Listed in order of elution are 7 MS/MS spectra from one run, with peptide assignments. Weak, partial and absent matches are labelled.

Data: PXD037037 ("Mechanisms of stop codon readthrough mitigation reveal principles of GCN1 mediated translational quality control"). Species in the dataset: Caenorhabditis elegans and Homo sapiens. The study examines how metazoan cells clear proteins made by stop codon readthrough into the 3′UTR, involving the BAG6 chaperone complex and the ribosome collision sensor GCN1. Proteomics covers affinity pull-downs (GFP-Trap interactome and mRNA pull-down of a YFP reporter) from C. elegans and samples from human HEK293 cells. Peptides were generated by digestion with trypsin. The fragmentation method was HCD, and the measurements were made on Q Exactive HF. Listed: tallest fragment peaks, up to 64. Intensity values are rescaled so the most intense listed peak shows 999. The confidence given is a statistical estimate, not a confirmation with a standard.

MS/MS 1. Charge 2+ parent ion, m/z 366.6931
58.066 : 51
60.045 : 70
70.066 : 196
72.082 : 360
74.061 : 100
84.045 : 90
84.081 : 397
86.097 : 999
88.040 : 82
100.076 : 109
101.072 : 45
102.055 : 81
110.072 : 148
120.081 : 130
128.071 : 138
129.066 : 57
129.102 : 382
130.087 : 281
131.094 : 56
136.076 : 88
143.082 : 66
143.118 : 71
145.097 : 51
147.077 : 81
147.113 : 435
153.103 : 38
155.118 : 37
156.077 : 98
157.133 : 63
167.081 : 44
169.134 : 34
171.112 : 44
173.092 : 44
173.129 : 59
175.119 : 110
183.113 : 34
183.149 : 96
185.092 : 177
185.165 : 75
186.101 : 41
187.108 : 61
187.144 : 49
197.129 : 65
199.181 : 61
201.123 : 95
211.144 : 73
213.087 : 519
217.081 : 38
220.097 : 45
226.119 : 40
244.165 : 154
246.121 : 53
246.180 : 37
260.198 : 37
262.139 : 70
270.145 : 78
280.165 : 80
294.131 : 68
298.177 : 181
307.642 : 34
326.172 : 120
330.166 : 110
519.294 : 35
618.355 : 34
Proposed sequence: no confident match

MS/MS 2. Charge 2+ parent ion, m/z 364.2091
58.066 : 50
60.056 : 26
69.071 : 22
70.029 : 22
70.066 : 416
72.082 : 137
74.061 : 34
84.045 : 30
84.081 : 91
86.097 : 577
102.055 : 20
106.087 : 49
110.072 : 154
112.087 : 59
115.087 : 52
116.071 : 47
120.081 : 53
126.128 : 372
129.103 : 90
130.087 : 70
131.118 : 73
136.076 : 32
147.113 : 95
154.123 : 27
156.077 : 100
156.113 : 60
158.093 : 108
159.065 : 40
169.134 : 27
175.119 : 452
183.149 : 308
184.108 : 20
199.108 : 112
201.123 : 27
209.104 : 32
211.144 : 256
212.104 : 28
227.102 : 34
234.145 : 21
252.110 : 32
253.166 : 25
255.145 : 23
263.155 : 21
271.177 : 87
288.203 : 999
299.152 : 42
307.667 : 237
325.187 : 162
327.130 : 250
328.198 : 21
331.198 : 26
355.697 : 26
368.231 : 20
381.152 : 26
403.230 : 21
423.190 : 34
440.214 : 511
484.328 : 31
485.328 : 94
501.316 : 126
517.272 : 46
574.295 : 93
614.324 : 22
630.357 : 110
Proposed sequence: unassigned

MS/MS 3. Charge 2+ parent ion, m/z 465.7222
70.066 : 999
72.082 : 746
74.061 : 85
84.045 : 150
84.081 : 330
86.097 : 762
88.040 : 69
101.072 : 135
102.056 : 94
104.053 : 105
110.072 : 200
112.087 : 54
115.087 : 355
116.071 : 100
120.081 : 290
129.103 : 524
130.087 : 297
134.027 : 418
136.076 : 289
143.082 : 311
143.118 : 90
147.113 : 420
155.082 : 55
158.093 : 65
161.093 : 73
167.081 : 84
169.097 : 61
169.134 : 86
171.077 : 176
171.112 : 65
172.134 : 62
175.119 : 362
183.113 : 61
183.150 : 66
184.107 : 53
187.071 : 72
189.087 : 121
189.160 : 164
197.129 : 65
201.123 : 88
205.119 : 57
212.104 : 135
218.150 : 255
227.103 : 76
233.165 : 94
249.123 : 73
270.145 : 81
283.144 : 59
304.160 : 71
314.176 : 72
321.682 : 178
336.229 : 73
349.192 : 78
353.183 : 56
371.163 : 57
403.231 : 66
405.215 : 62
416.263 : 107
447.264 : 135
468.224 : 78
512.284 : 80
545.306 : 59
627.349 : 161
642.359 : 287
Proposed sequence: unidentified

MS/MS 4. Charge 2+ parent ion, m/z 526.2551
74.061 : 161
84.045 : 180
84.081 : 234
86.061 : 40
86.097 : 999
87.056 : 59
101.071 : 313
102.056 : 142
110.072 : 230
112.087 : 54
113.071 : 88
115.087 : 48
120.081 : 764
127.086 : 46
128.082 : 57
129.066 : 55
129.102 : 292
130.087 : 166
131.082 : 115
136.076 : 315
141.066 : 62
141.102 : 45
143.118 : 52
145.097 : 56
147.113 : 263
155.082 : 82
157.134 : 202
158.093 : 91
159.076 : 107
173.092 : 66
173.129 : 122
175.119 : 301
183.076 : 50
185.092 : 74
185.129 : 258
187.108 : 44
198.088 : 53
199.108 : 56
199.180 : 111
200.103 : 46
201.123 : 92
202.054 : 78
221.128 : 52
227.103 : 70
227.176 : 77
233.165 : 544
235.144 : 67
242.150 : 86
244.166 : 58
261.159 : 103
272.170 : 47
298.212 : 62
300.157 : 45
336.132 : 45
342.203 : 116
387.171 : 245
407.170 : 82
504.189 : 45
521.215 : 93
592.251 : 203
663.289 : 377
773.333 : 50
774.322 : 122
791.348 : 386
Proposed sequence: not identified

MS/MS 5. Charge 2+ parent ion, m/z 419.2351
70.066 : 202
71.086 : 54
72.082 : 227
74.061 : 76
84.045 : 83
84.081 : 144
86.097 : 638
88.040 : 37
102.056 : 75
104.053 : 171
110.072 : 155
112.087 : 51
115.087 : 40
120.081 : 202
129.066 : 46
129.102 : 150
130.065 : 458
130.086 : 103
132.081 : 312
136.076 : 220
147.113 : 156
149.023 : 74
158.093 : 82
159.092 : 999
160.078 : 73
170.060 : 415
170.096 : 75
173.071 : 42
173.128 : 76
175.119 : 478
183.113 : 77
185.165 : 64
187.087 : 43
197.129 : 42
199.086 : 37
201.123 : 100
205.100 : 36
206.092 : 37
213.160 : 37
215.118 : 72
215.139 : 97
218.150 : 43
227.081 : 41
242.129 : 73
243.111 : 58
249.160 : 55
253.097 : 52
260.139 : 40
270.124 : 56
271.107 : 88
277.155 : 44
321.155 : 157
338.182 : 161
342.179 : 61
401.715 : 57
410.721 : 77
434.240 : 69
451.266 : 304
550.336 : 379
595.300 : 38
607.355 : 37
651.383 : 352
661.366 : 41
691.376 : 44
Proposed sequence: unknown

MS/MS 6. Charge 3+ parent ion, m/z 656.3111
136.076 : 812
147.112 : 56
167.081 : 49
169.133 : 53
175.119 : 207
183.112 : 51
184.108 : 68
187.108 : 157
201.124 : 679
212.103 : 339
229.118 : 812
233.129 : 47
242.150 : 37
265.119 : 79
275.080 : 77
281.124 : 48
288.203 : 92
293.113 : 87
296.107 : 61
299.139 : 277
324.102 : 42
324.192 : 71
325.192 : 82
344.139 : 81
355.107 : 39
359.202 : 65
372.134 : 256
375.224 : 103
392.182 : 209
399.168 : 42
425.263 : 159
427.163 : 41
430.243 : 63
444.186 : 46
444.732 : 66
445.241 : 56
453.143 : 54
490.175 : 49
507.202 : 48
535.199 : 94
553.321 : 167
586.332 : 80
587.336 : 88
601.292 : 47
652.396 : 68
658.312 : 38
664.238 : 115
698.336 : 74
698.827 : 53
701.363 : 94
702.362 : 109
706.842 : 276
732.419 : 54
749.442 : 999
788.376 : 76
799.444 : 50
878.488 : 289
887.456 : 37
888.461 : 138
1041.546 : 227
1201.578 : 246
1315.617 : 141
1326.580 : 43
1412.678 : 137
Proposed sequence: DLDPNPGDLYPESLEHR (45%)
Ion assignments: 136.08 imm Y, 175.12 y(1), 201.12 a(2), 229.12 b(2), 344.14 b(3), 392.18 internal DLY, 658.31 y(11)++, 698.34 y(12)-NH3++, 706.84 y(12)++, 1315.62 y(11), 1326.58 b(12), 1412.68 y(12)

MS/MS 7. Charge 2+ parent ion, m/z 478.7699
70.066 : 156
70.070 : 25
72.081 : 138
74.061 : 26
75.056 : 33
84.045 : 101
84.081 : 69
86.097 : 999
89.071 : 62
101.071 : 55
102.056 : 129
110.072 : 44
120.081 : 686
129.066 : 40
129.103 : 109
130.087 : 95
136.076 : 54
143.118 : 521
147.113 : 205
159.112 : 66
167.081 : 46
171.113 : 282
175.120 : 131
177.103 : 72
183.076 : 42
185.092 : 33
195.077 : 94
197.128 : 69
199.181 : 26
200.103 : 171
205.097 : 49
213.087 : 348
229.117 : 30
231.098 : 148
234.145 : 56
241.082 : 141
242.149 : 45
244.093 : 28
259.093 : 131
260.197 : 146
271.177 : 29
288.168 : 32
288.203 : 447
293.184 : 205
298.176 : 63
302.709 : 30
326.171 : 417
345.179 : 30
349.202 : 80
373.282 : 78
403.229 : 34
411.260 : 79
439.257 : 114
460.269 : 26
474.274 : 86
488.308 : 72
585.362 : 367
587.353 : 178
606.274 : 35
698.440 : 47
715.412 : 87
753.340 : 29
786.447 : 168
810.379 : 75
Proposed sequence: EELPDIIK (95%)
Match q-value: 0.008; Organism: Caenorhabditis elegans
Ion assignments: 70.07 imm P, 84.05 imm E-H2O, 84.08 imm K-NH3, 86.10 imm L/I, 102.06 a(1), 129.10 y(1)-H2O, 130.09 y(1)-NH3, 147.11 y(1), 231.10 a(2), 241.08 b(2)-H2O, 259.09 b(2), 260.20 y(2), 293.18 y(5)++, 326.17 internal LPD, 373.28 y(3), 439.26 internal LPDI, 488.31 y(4), 585.36 y(5), 698.44 y(6)